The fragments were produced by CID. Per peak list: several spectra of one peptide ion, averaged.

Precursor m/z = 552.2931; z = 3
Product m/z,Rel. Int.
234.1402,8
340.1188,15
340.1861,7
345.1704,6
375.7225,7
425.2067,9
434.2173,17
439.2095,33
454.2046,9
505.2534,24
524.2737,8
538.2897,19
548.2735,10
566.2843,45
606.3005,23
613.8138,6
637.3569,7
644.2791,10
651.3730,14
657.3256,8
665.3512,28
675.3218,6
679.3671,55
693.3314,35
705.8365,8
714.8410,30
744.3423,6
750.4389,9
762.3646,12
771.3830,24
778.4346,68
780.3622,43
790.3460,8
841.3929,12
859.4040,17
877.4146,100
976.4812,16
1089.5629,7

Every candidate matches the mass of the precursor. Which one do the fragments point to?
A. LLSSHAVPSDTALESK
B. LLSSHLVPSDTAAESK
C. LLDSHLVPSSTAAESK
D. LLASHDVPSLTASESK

Option C. Matched ions (b and y): 4 for A, 10 for B, 18 for C and 3 for D.

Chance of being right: 99%
Annotated peaks:
- y9, 877.4146
- b7, 778.4346
- b6, 679.3671
- b5, 566.2843
- y8, 780.3622
- y7, 693.3314
- y9++, 439.2095
- y14++, 714.8410
- y15++, 771.3830
- y5, 505.2534
- y6, 606.3005
- a5, 538.2897
- y9-H2O, 859.4040
- y4, 434.2173
- y10, 976.4812
- int. DSH, 340.1188
- a6, 651.3730
- b5-H2O, 548.2735
- a7, 750.4389
- y2, 234.1402
- y13++, 657.3256
- y14-H2O++, 705.8365
- b6++, 340.1861
- y11, 1089.5629
- y7-H2O, 675.3218
- y3-H2O, 345.1704
- y12++, 613.8138